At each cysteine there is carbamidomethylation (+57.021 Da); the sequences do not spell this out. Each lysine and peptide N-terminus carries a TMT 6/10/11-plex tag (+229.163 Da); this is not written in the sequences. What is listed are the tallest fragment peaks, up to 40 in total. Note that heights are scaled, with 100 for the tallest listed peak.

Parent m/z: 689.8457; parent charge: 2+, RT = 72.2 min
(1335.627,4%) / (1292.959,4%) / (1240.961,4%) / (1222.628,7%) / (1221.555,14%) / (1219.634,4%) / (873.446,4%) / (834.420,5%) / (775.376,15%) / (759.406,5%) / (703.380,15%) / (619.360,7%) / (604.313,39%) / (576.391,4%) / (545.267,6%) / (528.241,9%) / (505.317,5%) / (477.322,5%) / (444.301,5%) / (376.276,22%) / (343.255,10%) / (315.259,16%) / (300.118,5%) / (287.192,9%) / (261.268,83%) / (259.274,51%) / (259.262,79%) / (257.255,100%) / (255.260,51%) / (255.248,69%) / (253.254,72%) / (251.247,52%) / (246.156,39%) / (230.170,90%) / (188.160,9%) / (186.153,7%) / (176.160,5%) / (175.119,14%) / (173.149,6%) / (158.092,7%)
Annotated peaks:
230.170	cleaved tag
604.313	b4
246.156	y2
775.376	y7
703.380	b5
175.119	y1
287.192	b1
528.241	y5-NH3
158.092	y1-NH3
545.267	y5
834.420	b6
Proposed sequence: GTTDVMPSDAR
Confidence: very strong, 99%
Modified residues: only the fixed ones
Formula: C53[13C]4H96N15[15N]O21S
Calculated monoisotopic mass: 1377.6761 Da
Precursor mass error: +0.5 ppm
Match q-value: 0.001
Source protein: Sushi domain-containing protein (MGAL_10B019997, A0A8B6CKP7)
Protein positions: 146-156
Stretches of unproven order: T2-D4, P7-D9

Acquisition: Organism of origin: Mytilus galloprovincialis. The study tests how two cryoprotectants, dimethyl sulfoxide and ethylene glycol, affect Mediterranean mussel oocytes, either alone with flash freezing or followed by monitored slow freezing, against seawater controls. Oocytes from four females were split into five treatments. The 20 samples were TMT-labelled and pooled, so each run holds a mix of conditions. Recorded for this sample: material: oocytes; multiplexed conditions: seawater control, DMSO 1.5 M, ethylene glycol 1.5 M, each cryoprotectant with flash freezing or monitored slow freezing; fraction: 2. The peptides result from digestion with trypsin. MS instrument: LTQ Orbitrap Elite.